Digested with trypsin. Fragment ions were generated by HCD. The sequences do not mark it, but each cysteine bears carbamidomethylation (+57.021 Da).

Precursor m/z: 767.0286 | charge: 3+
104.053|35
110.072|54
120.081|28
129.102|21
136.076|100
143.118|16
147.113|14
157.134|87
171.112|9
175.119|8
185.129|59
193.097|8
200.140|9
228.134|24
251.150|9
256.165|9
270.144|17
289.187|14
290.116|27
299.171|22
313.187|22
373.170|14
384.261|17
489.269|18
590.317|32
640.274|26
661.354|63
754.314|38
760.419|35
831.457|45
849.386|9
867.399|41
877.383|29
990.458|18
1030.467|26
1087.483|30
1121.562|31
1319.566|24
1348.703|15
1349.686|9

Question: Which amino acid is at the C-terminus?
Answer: Lysine, K.

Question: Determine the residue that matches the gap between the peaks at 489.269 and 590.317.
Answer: The gap is 101.048, which matches threonine (T), residue mass 101.048.

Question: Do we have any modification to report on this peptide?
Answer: Yes, list cyclisation to pyroglutamate on the N-terminus.

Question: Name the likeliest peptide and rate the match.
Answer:
- (pyro)-QYDIHNLYGYSMAVATAEAAK	secure, 99%

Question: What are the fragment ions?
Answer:
- immonium M, 104.053
- immonium H, 110.072
- y1-H2O, 129.102
- immonium Y, 136.076
- internal AV-CO, 143.118
- y1, 147.113
- internal AV, 171.112
- y2-H2O, 200.140
- internal NL, 228.134
- internal IH, 251.150
- y3, 289.187
- internal SMA, 290.116
- internal ATAE, 373.170
- y5, 489.269
- y6, 590.317
- b5, 640.274
- y7, 661.354
- b6, 754.314
- y8, 760.419
- y9, 831.457
- b7-H2O, 849.386
- b7, 867.399
- b8, 1030.467
- b9, 1087.483
- b11-H2O, 1319.566

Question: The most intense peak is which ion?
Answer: You are looking at immonium Y at m/z 136.076, which corresponds to the immonium ion of tyrosine.

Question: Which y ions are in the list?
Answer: y1, y3, y5, y6, y7, y8 and y9.